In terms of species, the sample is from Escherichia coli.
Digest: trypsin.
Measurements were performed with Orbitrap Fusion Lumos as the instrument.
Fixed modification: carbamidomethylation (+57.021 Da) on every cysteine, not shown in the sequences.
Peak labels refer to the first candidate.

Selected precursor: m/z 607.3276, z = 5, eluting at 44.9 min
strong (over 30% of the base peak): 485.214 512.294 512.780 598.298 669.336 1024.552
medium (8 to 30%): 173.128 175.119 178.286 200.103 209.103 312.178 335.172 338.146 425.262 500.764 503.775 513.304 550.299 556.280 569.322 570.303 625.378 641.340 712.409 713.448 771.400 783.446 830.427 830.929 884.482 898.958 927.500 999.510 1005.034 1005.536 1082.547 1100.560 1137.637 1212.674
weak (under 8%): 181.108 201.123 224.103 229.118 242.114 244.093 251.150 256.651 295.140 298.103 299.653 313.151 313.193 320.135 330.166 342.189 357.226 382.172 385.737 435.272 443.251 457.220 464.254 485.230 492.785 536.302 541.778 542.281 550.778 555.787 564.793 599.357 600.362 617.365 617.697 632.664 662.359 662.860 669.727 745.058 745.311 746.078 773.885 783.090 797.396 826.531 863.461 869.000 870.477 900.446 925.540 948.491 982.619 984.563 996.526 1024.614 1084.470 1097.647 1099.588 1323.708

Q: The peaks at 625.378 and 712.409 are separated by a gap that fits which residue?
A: The two peaks differ by 87.031; this matches serine (S), residue mass 87.032.

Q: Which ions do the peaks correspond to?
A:
175.119: y1
312.178: y2
425.262: y3
512.294: y4
256.651: y4++
625.378: y5
313.193: y5++
712.409: y6
783.446: y7
870.477: y8
927.500: y9
464.254: y9++
1024.552: y10
512.780: y10++
342.189: y10+++
1137.637: y11
569.322: y11++
869.000: y16++
925.540: y17++
617.365: y17+++
746.078: y21+++
209.103: b2
338.146: b3
485.214: b4
598.298: b5
299.653: b5++
669.336: b6
335.172: b6++
797.396: b7
1084.470: b10
773.885: b14++
830.427: b15++
898.958: b16++
948.491: b17++
632.664: b17+++
1005.034: b18++
503.775: y10-H2O++
320.135: b3-H2O
996.526: b18-NH3++
181.108: a2
457.220: a4
570.303: a5
641.340: a6
173.128: internal SL-CO
200.103: internal AQ
201.123: internal SL
224.103: internal PGS-H2O
242.114: internal PGS
244.093: internal QD
251.150: internal IH
313.151: internal PGSA
617.697: y17+++ isotope
830.929: b15++ isotope
1005.536: b18++ isotope

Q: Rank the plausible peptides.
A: HAEFLAQDDGVIHLLHVLPGSASLSLHR 0.99

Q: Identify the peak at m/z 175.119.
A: Identity of m/z 175.119: y1 - the last residue (R), charge 1+.

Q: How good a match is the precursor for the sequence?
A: Since the calculated m/z is 607.3271, the error works out to +0.8 ppm.